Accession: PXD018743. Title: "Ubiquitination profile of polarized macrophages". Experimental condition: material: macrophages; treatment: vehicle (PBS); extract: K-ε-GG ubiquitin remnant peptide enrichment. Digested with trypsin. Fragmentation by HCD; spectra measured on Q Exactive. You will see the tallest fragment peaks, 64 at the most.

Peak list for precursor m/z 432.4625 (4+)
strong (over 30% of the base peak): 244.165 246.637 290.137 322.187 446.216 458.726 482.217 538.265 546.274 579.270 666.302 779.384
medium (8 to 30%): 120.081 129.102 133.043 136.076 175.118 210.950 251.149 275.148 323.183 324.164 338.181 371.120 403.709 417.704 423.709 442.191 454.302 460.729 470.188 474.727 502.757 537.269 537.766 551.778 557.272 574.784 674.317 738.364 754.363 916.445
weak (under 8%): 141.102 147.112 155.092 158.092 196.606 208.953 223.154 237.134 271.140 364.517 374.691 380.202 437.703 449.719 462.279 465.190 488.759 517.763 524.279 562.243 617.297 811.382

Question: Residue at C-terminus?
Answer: Arginine, i.e. R.

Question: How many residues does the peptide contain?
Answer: It contains 13 residues.

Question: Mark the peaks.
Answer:
175.12 → y1
322.19 → y2
482.22 → y3
579.27 → y4
290.14 → y4^2
666.30 → y5
779.38 → y6
916.45 → y7
458.73 → y7^2
551.78 → y9^2
617.30 → y10^2
674.32 → y11^2
380.20 → b2
811.38 → b6
474.73 → b7^2
574.78 → b9^2
158.09 → y1-NH3
465.19 → y3-NH3
562.24 → y4-NH3
449.72 → y7-H2O^2
223.15 → int HL-CO
237.13 → int VH
251.15 → int HL
324.16 → int SVH
338.18 → int HLS
120.08 → F immonium
133.04 → C(cam) immonium

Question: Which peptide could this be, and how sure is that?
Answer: HK[+114.0429]NMSVHLSPC[+57.0215]FR
Reliability: near certain

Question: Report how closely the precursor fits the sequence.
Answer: Since the calculated m/z is 432.4621, the error works out to +1.0 ppm.

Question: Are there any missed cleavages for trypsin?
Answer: None were missed.

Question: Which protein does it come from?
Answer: Small ribosomal subunit protein uS17 (Rps11, P62281), residues 106 to 118 (not unique: other genes encoding it, 1).